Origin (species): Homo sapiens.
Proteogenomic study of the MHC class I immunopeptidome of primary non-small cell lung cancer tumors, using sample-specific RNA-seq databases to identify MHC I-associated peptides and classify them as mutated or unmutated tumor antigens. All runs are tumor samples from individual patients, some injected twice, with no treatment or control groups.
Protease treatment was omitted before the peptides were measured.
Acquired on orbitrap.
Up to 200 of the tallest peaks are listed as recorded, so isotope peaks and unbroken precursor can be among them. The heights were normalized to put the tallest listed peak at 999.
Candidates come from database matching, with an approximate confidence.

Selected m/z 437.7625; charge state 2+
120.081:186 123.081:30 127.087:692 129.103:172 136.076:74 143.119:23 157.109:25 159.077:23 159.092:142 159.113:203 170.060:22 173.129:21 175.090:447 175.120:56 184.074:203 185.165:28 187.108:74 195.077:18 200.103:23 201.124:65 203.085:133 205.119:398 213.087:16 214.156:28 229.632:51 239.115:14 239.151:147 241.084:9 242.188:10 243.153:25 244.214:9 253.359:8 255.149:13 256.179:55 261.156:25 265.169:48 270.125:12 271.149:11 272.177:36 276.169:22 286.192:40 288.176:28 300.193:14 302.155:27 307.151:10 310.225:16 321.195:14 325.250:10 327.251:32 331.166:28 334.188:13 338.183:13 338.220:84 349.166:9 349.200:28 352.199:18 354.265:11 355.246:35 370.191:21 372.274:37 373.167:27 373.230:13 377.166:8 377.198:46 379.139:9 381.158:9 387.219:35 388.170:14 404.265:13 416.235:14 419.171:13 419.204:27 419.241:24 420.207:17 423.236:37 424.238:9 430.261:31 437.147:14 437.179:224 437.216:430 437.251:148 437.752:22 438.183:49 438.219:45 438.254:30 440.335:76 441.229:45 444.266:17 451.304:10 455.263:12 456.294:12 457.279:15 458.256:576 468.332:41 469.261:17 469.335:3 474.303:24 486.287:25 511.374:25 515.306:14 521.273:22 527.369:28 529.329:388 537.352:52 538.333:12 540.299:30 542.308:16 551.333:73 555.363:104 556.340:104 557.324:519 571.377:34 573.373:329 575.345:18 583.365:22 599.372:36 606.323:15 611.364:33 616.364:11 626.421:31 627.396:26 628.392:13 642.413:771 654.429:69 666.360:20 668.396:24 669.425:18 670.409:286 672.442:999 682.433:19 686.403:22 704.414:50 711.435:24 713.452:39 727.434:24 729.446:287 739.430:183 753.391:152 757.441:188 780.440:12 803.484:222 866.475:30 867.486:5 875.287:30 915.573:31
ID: AMVRVISV - 99%
Mods: none; Molecular formula: C38H71N11O10S; Theoretical neutral mass: 873.5106 Da; Share of listed intensity explained: 55%; Protein match: Enhancer of mRNA-decapping protein 4 (EDC4, Q6P2E9); Location: 157-164; Residues whose order the peaks leave open: none
Peak identities:
173.129,internal IS-CO
175.090,a2
187.108,y2-H2O
201.124,internal IS
203.085,b2
205.119,y2
229.632,b4^2
256.179,internal VR
300.193,y3-H2O
302.155,b3
355.246,internal VRV
387.219,internal MVR
430.261,a4
441.229,b4-NH3
456.294,internal RVIS
458.256,b4
468.332,internal VRVI
469.335,internal VRVI M+1
486.287,internal MVRV
529.329,a5
540.299,b5-NH3
555.363,y5-H2O
557.324,b5
573.373,y5
642.413,a6
654.429,y6-H2O
670.409,b6
672.442,y6
729.446,a7
739.430,b7-H2O
757.441,b7
803.484,y7